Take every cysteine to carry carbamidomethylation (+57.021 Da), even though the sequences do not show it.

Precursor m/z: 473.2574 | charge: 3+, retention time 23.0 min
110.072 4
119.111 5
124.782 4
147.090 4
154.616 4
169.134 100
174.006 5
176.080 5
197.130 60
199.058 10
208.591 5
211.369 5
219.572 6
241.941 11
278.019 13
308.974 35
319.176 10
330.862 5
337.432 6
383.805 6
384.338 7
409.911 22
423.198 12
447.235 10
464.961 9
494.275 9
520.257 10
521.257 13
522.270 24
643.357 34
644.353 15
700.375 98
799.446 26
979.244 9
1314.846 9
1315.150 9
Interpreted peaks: 319.176 y3 +SGR | 447.235 y4 +Q | 643.357 y6 +PV | 700.375 y7 +G | 799.446 y8 +V | 197.130 b2 +VP | 169.134 a2 | 423.198 int PTSH | 520.257 int PPTSH | 522.270 int PTSHV | 110.072 H immonium
Suggested sequence: VPPTSHVGPVQSGR
Estimated probability: 90%
Alternatives: none in contention
Modifications: none; Formula: C61H100N20O19; Explained intensity: 63%; Protein: Zinc finger CCHC domain-containing protein 14 (ZCCHC14, Q8WYQ9); Residues: 379-392

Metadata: Species sampled: Homo sapiens. Enzyme: trypsin. Ions fragmented via HCD.